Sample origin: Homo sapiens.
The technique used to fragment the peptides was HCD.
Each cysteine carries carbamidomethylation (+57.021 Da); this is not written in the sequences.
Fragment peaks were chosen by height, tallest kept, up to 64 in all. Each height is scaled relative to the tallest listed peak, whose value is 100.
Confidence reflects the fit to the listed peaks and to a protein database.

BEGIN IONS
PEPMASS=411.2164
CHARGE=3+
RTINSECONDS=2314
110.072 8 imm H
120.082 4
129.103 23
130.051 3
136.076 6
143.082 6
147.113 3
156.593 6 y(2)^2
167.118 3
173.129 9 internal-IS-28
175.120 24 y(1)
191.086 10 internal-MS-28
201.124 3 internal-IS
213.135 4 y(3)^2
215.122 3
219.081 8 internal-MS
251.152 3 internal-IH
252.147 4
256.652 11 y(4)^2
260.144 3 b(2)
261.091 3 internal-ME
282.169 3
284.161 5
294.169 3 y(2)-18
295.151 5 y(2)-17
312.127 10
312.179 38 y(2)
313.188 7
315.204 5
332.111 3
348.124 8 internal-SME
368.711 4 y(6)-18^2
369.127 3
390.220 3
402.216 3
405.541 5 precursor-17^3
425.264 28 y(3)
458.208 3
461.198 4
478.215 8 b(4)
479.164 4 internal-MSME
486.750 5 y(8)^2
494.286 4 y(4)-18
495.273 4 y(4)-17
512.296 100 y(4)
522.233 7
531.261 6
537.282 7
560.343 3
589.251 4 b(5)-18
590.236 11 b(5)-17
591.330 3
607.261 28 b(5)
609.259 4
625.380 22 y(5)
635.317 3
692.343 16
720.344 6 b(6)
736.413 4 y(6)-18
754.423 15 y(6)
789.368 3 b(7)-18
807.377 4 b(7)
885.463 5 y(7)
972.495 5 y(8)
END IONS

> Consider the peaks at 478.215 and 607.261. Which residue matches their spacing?
The peaks are 129.046 apart, matching glutamate (E) with residue mass 129.043.

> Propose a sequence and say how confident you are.
KMSMEISIHR (confident)